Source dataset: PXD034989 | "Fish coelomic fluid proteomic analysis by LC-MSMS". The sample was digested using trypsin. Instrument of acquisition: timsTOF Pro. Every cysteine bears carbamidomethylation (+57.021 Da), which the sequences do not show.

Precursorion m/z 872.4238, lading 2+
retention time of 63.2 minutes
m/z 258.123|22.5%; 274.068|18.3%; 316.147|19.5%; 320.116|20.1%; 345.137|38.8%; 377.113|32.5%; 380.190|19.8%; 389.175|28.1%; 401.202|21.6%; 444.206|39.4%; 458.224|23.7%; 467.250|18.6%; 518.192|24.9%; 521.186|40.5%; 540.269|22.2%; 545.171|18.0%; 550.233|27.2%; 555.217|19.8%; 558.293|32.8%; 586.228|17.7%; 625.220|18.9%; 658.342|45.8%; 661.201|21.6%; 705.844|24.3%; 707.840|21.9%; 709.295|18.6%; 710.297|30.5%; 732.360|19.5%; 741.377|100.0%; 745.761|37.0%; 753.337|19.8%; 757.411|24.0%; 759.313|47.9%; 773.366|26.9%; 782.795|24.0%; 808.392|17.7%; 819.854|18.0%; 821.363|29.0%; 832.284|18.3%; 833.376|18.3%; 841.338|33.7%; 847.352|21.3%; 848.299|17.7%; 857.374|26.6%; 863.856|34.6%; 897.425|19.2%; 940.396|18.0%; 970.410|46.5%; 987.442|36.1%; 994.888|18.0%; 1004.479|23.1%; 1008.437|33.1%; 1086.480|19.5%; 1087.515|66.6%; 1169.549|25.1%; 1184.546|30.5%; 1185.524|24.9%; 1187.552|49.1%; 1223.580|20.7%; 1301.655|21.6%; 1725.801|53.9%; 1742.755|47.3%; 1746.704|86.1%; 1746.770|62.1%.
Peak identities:
m/z 741.377: y7
m/z 1187.552: y11
m/z 970.410: y9-NH3
m/z 658.342: b6
m/z 444.206: b4
m/z 345.137: int(SEQ)
m/z 987.442: y9
m/z 1169.549: y11-H2O
m/z 705.844: y13-H2O(2+)
m/z 757.411: b7
m/z 458.224: int(SEQL)
m/z 540.269: b5-NH3
m/z 316.147: b3
Possible sequences:
- VSEQLTVDMPIDDPGK (90%)
Calculated monoisotopic mass: 1742.8397 Da
Intensity explained: 26%
Backbone bonds with an ion: 6 of 15
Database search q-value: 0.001
Precursor neutral mass: 1742.833 Da
Stretches of unproven order: V1-E3, D8-M9, P10-K16